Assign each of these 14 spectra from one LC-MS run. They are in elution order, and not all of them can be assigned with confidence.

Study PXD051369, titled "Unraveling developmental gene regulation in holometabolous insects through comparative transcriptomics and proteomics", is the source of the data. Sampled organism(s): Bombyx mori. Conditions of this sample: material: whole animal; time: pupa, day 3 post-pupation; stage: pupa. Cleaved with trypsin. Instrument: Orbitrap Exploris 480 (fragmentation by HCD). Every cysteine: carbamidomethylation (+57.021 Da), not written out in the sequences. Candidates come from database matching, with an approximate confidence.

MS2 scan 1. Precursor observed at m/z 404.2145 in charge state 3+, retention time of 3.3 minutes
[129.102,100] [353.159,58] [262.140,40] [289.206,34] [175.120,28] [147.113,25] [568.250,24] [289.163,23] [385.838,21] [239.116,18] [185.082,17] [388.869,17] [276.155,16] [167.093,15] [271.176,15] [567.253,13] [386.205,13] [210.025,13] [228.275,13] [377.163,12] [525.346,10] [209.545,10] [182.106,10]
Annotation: none made
Top hit: no peptide assigned

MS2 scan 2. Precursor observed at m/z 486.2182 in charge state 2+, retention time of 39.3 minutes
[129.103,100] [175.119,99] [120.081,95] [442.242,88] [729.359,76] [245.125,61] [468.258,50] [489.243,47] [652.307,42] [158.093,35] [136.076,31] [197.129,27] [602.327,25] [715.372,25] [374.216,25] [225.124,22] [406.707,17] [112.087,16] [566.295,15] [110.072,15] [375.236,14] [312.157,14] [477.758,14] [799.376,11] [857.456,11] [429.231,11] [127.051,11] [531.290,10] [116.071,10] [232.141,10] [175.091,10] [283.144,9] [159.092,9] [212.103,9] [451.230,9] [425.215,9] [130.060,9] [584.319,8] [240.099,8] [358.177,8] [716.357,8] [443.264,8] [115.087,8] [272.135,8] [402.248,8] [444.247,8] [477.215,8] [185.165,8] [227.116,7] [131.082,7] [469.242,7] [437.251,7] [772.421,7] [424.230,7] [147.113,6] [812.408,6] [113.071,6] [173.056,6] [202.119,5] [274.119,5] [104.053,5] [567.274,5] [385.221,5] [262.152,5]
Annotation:
m/z 175.119: y1 +R
m/z 374.216: y3 +AQ
m/z 489.243: y4 +D
m/z 245.125: y4²⁺
m/z 652.307: y5 +Y
m/z 799.376: y6 +F
m/z 173.056: b2 +GD
m/z 158.093: y1-NH3
m/z 477.215: p-H2O²⁺
m/z 112.087: immonium R-NH3
m/z 120.081: immonium F
m/z 136.076: immonium Y
Top hit: GDFYDAQR
Chance of being right: 0.60

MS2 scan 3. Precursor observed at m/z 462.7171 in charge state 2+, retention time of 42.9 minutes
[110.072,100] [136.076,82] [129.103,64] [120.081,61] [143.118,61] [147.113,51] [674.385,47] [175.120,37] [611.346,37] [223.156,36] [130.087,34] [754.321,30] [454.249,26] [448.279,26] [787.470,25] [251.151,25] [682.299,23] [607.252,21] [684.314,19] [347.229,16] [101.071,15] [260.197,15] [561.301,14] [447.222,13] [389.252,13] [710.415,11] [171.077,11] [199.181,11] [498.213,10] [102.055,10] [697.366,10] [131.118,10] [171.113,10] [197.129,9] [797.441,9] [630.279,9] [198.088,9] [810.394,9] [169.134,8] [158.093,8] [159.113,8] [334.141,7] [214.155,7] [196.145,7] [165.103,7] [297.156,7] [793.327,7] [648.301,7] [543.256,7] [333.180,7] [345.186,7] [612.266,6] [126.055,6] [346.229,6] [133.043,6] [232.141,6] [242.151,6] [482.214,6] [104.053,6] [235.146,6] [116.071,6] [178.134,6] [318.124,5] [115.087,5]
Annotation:
m/z 147.113: y1 +K
m/z 333.180: y3 +GE
m/z 447.222: y4 +N
m/z 607.252: y5 +C
m/z 754.321: y6 +F
m/z 171.113: b2 +GL
m/z 129.103: y1-H2O
m/z 130.087: y1-NH3
m/z 143.118: a2
m/z 102.055: immonium E
m/z 120.081: immonium F
m/z 133.043: immonium C(cam)
Top hit: GLFCNGEK
Chance of being right: 0.85
Formula: C39H61N11O13S
Bonds covered: 5 of 7
Probably co-isolated: QSVYTSLK (2+), giving y2 260.197, y3 347.229, y4 448.279, y5 611.346, y7 797.441

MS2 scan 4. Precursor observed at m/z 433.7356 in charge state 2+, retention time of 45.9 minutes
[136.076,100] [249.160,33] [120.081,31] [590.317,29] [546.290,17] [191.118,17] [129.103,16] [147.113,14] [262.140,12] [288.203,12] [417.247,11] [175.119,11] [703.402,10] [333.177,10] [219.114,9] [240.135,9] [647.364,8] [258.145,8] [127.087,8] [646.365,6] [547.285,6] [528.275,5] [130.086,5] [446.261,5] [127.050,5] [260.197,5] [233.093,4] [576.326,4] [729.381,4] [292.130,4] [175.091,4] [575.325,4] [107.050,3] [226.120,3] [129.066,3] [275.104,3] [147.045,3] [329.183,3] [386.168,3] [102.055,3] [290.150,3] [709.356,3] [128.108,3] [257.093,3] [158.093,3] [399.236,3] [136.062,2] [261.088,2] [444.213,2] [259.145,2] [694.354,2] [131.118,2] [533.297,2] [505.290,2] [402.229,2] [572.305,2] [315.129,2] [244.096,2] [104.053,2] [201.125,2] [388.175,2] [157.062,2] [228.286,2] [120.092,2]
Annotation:
m/z 147.113: y1 +K
m/z 262.140: y2 +D
m/z 333.177: y3 +A
m/z 446.261: y4 +L
m/z 533.297: y5 +S
m/z 590.317: y6 +G
m/z 703.402: y7 +L
m/z 129.103: y1-H2O
m/z 130.086: y1-NH3
m/z 258.145: y5-H2O²⁺
m/z 572.305: y6-H2O
m/z 259.145: b2-H2O
m/z 249.160: a2
m/z 201.125: internal-SL
m/z 329.183: internal-GSLA
m/z 136.076: immonium Y
Top hit: YLGSLADK
Chance of being right: 0.99
Formula: C39H63N9O13
Bonds covered: 7 of 7

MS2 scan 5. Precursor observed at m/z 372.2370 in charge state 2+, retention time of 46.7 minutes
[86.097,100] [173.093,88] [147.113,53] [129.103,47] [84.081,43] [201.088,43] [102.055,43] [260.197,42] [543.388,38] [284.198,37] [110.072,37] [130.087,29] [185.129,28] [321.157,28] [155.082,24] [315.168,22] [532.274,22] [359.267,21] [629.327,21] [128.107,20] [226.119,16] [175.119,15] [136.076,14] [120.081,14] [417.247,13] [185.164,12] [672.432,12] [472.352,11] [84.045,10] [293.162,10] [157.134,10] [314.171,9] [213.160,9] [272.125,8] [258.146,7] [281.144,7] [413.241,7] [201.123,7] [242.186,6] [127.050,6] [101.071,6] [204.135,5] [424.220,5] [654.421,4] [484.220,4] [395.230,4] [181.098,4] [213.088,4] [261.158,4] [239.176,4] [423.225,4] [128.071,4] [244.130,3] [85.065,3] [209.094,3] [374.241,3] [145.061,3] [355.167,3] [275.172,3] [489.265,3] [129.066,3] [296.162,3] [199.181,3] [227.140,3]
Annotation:
m/z 147.113: y1 +K
m/z 260.197: y2 +I
m/z 359.267: y3 +V
m/z 472.352: y4 +I
m/z 543.388: y5 +A
m/z 672.432: y6 +E
m/z 201.088: b2 +AE
m/z 272.125: b3 +A
m/z 129.103: y1-H2O
m/z 130.087: y1-NH3
m/z 242.186: y2-H2O
m/z 654.421: y6-H2O
m/z 173.093: a2
m/z 244.130: a3
m/z 157.134: internal-AI-CO
m/z 185.129: internal-AI
m/z 185.164: internal-IV-CO
m/z 213.160: internal-IV
m/z 284.198: internal-AIV
m/z 296.162: internal-EAI-H2O
m/z 314.171: internal-EAI
m/z 413.241: internal-EAIV
m/z 84.045: immonium E-H2O
m/z 84.081: immonium K-NH3
m/z 86.097: immonium L/I
m/z 102.055: immonium E
Top hit: AEAIVIK
Chance of being right: 0.95
Formula: C34H62N8O10
Bonds covered: 6 of 6

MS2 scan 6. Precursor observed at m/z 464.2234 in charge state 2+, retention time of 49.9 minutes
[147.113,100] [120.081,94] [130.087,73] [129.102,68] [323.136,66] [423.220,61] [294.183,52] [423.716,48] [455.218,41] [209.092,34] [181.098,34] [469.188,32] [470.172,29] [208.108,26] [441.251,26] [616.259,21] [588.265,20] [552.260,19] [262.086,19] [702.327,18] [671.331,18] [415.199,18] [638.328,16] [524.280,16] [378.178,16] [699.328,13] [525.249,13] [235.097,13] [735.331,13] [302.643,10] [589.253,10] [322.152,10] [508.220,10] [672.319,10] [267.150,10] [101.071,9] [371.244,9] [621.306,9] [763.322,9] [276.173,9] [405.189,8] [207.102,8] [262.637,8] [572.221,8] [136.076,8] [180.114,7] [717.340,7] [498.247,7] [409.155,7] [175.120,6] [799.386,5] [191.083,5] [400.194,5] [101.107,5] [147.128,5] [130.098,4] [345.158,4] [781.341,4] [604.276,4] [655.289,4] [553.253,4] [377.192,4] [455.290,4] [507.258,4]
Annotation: none made
Top hit: none found

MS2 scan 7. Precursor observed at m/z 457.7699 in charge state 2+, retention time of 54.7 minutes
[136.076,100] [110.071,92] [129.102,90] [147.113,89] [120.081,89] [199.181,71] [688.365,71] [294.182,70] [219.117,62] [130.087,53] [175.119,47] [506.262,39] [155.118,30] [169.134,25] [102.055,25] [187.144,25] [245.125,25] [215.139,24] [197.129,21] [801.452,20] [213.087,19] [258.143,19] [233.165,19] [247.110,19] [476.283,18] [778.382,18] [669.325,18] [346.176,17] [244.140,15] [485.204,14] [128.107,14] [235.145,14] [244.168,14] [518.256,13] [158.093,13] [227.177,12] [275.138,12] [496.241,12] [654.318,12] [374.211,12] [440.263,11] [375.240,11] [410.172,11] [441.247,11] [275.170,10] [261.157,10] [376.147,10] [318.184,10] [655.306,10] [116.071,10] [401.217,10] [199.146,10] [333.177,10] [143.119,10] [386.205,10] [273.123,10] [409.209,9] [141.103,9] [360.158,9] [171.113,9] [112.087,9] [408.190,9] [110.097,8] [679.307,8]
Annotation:
m/z 147.113: y1 +K
m/z 275.170: y2 +Q
m/z 518.256: y4 +NE
m/z 688.365: y6 +GL
m/z 801.452: y7 +L
m/z 227.177: b2 +LL
m/z 129.102: y1-H2O
m/z 130.087: y1-NH3
m/z 258.143: y2-NH3
m/z 386.205: y3-H2O
m/z 199.181: a2
m/z 102.055: immonium E
Top hit: LLGLNEQK
Chance of being right: 0.80
Probably co-isolated: M(ox)VYPDFK (2+), giving b2 247.110, y2 294.182, y3 409.209, b3 410.172, y4 506.262, y5 669.325

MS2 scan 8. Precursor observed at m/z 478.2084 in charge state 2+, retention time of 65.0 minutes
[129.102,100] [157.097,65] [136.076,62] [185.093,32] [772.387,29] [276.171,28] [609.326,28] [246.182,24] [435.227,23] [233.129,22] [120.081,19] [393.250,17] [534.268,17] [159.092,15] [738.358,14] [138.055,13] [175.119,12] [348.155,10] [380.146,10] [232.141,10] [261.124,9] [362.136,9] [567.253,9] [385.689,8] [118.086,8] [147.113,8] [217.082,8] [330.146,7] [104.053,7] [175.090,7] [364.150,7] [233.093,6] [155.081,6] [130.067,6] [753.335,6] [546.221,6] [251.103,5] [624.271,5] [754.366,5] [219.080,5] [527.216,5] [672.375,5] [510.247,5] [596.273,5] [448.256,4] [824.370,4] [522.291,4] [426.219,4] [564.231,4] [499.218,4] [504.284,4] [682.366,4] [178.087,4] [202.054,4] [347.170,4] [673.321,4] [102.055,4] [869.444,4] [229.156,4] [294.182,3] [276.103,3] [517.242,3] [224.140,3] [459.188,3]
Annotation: none made
Top hit: not identified
A peptide near this m/z would explain some peaks: SPYSEFKV (2+), giving y1 118.086, b2 185.093, y2 246.182, b3 348.155, y3 393.250, y4 522.291, b5 564.231, y5 609.326, y6 772.387, y7 869.444

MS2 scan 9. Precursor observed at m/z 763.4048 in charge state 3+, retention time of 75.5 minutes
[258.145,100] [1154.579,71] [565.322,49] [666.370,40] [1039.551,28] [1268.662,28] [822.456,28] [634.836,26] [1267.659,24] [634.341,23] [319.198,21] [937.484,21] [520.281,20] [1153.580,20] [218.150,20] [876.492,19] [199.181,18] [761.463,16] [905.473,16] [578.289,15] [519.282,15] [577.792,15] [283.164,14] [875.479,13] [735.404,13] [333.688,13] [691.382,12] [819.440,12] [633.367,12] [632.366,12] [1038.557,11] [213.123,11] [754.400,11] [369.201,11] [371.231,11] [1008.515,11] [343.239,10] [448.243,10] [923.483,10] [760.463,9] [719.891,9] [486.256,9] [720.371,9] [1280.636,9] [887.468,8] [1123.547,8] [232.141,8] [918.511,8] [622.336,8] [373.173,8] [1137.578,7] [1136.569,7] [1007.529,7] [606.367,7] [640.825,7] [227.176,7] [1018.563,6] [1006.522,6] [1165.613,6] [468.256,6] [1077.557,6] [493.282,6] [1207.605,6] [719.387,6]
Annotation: none made
Top hit: not identified
A peptide near this m/z would explain some peaks: SGLIDYDKLAETAK (2+), giving y2 218.150, b3 258.145, y3 319.198, b4 371.231, y4 448.243, b5 486.256, y6 632.366, y8 875.479, y10 1153.580

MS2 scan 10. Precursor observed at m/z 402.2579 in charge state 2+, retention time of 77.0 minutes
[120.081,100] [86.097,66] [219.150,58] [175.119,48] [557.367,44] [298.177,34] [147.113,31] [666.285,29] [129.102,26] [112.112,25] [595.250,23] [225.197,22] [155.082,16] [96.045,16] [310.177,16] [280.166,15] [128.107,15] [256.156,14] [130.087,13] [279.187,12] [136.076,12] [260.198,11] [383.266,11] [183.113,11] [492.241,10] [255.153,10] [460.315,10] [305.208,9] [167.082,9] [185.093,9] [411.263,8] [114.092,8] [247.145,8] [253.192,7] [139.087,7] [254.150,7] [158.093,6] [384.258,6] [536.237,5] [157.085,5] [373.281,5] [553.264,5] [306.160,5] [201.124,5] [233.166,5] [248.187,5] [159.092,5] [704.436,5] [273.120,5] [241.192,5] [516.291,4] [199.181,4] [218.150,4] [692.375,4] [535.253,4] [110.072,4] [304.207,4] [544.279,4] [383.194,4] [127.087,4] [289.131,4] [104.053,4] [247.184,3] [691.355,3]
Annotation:
m/z 147.113: y1 +K
m/z 260.198: y2 +I
m/z 373.281: y3 +L
m/z 460.315: y4 +S
m/z 557.367: y5 +P
m/z 279.187: y5²⁺
m/z 704.436: y6 +F
m/z 247.145: b2 +VF
m/z 129.102: y1-H2O
m/z 130.087: y1-NH3
m/z 219.150: a2
m/z 167.082: internal-PS-H2O
m/z 183.113: internal-SL-H2O
m/z 185.093: internal-PS
m/z 201.124: internal-SL
m/z 280.166: internal-PSL-H2O
m/z 298.177: internal-PSL
m/z 411.263: internal-PSLI
m/z 86.097: immonium L/I
m/z 120.081: immonium F
Top hit: VFPSLIK
Chance of being right: 0.90
Formula: C40H66N8O9
Bonds covered: 6 of 6

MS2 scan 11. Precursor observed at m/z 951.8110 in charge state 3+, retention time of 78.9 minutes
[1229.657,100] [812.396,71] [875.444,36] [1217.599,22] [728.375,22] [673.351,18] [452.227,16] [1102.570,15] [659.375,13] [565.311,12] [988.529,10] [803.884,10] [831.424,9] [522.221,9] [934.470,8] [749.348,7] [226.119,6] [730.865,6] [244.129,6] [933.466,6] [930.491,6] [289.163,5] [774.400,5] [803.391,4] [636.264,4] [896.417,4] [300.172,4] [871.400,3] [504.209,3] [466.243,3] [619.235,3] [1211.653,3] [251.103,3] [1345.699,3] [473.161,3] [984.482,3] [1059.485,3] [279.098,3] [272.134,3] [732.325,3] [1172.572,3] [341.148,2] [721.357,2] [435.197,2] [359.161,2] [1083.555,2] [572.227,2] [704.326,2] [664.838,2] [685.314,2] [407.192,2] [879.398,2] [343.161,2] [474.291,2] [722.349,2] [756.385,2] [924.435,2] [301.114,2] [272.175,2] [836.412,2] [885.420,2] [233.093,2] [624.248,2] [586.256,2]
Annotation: none made
Top hit: no peptide assigned

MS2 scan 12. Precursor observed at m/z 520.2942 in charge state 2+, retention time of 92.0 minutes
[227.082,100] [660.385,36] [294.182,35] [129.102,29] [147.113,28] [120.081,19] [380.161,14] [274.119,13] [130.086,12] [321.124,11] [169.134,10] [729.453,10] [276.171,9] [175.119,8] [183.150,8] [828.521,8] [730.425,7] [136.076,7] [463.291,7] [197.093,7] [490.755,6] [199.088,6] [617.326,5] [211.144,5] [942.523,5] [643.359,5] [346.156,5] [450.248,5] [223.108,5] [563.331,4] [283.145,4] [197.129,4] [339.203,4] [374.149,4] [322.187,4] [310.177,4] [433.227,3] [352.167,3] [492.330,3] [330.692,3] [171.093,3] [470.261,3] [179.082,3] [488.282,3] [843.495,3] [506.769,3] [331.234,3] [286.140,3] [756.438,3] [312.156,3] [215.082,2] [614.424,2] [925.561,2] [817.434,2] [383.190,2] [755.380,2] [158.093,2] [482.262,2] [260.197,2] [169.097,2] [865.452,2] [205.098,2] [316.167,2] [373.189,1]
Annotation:
m/z 147.113: y1 +K
m/z 310.177: y2 +Y
m/z 470.261: b5
m/z 617.326: b6 +F
m/z 129.102: y1-H2O
m/z 130.086: y1-NH3
m/z 120.081: immonium F
m/z 136.076: immonium Y
Top hit: LAPSTFIYK
Chance of being right: 0.40

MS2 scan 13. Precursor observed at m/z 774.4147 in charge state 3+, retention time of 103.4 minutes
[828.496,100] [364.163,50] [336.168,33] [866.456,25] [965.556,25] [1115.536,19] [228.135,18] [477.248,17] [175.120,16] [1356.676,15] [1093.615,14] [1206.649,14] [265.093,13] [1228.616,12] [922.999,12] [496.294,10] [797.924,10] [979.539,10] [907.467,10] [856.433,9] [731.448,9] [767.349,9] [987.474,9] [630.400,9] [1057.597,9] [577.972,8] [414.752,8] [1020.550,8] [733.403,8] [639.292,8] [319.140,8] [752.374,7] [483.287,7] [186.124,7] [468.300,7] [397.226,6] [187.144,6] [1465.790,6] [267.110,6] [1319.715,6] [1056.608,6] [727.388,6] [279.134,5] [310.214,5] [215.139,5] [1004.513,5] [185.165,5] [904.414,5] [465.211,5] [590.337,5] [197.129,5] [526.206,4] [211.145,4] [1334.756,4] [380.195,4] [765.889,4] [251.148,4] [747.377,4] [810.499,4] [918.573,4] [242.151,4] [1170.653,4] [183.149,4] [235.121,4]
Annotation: none made
Top hit: unassigned

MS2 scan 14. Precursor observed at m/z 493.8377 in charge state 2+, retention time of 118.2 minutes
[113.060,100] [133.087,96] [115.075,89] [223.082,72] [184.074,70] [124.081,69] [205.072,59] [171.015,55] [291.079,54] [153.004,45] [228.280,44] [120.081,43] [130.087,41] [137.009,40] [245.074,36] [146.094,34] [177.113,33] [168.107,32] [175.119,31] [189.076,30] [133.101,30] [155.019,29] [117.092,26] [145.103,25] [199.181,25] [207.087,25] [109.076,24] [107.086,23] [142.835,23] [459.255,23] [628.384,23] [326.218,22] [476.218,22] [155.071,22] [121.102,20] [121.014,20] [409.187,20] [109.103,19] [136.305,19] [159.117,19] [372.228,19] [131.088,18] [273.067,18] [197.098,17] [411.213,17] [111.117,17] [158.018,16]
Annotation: none made
Top hit: no peptide assigned